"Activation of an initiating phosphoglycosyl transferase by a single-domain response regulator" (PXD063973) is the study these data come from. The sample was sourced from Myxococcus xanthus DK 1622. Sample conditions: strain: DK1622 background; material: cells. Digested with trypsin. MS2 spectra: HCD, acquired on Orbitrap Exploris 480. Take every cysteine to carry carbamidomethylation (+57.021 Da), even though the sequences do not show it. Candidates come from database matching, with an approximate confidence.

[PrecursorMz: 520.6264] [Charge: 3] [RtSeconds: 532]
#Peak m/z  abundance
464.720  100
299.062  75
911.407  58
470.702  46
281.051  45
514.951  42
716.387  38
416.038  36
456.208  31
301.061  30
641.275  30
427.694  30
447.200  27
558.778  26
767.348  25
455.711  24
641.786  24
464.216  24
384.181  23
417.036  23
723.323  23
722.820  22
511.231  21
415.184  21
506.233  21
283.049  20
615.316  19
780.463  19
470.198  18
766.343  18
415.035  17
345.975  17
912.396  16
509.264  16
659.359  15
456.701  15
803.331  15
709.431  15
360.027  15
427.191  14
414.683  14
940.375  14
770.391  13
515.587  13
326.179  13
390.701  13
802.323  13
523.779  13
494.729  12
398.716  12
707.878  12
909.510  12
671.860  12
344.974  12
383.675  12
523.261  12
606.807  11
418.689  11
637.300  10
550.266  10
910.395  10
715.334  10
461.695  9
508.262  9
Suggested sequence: KNTAVHEAGHALLAK (very high, 99%)
Mods: none; Formula: C68H114N22O20; Calculated mass: 1558.8580 Da; Precursor error: -0.4 ppm; Intensity explained: 20%; Bonds covered: 10 of 14; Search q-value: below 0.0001; Protein: ATP-dependent zinc metalloprotease FtsH (ftsH, Q1D491); Protein's organism: Myxococcus xanthus; Order not fixed by the main ion series: T3-V5, G9-H10, A14-K15
Matched peaks:
326.179	b6 2+
390.701	b7 2+
514.951	precursor-NH3 3+
523.261	b10 2+
523.779	y10 2+
550.266	b11-NH3 2+
558.778	b11 2+
606.807	b12-NH3 2+
615.316	b12 2+
659.359	y13 2+
671.860	b13 2+
707.878	y14-NH3 2+
709.431	y7
716.387	y14 2+
780.463	y8
909.510	y9